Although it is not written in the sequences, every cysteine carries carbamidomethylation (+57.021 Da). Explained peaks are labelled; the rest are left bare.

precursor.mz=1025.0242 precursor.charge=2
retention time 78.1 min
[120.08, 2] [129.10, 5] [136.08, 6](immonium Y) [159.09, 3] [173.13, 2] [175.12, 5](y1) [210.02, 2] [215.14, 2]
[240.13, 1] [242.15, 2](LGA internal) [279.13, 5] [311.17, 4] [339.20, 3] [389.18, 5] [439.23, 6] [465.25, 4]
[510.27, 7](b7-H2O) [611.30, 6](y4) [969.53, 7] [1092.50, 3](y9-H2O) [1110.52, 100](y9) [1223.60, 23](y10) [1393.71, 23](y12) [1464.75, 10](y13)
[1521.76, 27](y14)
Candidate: AGAAGSLGAGLIPVSSELCYR (prob. 90%)
Modifications: only the fixed ones
Molecular formula: C88H145N25O29S
Monoisotopic mass: 2048.0361 Da
Precursor mass error: -1.1 ppm
Backbone bonds with an ion: 7 of 20
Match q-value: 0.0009
Source protein: Phosphatidylinositol 3,4,5-trisphosphate-dependent Rac exchanger 1 protein (Prex1, Q69ZK0)
Location: 1545-1565
Species: Mus musculus
Observed mass: 2048.034 Da

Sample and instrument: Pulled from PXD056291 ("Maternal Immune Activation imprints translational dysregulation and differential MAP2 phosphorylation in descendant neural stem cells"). Taxon: Mus musculus. Sample details: material: neural stem cell line from fetal forebrain. The digestion used trypsin. Run on Q Exactive.